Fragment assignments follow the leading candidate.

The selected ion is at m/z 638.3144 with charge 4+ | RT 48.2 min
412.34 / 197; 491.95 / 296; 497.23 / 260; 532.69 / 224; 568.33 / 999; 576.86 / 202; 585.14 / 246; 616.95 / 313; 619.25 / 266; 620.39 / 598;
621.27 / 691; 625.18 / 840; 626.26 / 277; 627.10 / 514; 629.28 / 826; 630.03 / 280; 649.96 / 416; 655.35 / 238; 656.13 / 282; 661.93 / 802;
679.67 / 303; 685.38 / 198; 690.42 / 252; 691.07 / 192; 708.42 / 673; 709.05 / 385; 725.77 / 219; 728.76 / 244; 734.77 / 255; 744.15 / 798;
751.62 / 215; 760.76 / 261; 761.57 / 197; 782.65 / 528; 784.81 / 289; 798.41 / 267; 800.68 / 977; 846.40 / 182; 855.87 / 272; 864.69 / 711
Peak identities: 798.41 [y7], 491.95 [y9++ +PS], 708.42 [y13++], 744.15 [y14++ +A], 800.68 [y15++ +L], 864.69 [y16++ +Q], 576.86 [y16+++], 661.93 [y19+++ +SPA], 497.23 [b4], 568.33 [b5 +A], 655.35 [b6 +S], 616.95 [b12++], 784.81 [b15++ +HAQ], 685.38 [b13++ or y20+++]
Suggested sequence: YGEFASPAQLAPHAQPSSSVNTYK - 90%
Mass error: +3.8 ppm
Matched intensity: 43%
Bond coverage: 10 of 23
Precursor neutral mass: 2549.228 Da
Residues whose order the peaks leave open: Y1-F4, P7-A8, H13-Q15, P16-S17, S18-K24

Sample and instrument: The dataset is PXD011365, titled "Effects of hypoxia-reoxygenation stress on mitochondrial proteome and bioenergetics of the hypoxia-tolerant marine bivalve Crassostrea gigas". The sample is from Magallana gigas. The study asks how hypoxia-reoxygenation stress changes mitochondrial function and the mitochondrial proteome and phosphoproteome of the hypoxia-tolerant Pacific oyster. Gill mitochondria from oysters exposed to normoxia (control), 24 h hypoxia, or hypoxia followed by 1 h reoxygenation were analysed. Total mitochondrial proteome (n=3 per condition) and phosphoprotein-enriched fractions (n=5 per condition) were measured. Conditions of this sample: material: gill mitochondria. Protease for the digest: trypsin. These are CID spectra. The fragment scans are low resolution (about ±0.5 m/z).